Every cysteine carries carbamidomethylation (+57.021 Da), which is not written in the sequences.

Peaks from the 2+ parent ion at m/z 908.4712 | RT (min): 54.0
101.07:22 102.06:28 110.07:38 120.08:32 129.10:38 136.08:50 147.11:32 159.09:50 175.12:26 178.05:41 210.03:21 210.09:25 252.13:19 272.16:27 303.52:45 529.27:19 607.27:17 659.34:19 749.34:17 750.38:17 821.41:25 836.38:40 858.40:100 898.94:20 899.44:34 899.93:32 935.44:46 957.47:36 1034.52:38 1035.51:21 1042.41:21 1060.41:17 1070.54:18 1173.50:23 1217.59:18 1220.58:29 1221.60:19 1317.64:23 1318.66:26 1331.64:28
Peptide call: TGVNINFIVPAGNENEK [0.90]
PTMs: none
Chemical formula: C79H126N22O27
Monoisotopic mass: 1814.9163 Da
Matched intensity: 28%
Bonds covered: 6 of 16
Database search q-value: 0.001
Precursor neutral mass: 1814.928 Da
What each peak is: 147.11 -> y1, 858.40 -> y8, 957.47 -> y9, 1070.54 -> y10, 1217.59 -> y11, 1331.64 -> y12, 129.10 -> y1-H2O, 102.06 -> imm. E, 120.08 -> imm. F

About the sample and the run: The specimen is from Cohnella sp. Sample conditions: strain: 56 VKM B-36720; genome: JAZDQE000000000; material: culture supernatant (secretome); extract: in-gel tryptic digest. Digestion enzyme: trypsin. The instrument was Q Exactive HF, and the fragmentation method was HCD.